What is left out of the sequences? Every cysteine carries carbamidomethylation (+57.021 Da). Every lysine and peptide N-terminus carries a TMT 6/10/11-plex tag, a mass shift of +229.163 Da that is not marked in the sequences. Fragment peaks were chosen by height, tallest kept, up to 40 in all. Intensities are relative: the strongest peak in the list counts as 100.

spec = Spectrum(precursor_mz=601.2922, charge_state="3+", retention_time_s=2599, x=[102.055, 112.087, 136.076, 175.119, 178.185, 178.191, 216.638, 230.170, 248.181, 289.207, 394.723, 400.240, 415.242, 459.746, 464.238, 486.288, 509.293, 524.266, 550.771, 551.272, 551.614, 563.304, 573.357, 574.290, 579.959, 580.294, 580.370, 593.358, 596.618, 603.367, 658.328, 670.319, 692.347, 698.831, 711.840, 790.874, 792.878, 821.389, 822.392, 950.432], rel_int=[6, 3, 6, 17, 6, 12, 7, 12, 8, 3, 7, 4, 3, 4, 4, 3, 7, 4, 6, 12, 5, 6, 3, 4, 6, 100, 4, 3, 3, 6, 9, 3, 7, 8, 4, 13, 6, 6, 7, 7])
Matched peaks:
175.119 y1
216.638 y3++
394.723 y6++
464.238 b2
415.242 y3-NH3
658.328 y5-NH3
400.240 b2-CH4SO
563.304 b3-CH4SO
692.347 b4-CH4SO
821.389 b5-CH4SO
950.432 b6-CH4SO
289.207 a1
579.959 parent-CH4SO+++
102.055 Imm-E
112.087 Imm-R-NH3
136.076 Imm-Y
230.170 intact tag
822.392 b5-CH4SO isotope
Interpretation: SM[Oxidation]YEEEINETRR - 0.90
Monoisotopic mass: 1800.8515 Da | Mass error: +1.8 ppm | Measured neutral mass: 1800.855 Da | Stretches of unproven order: S1-M2, Y3-E6, I7-E9, T10-R11

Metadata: Source species: Homo sapiens. The enzyme used for digestion was trypsin. Note that the data were acquired on Q Exactive with HCD fragmentation.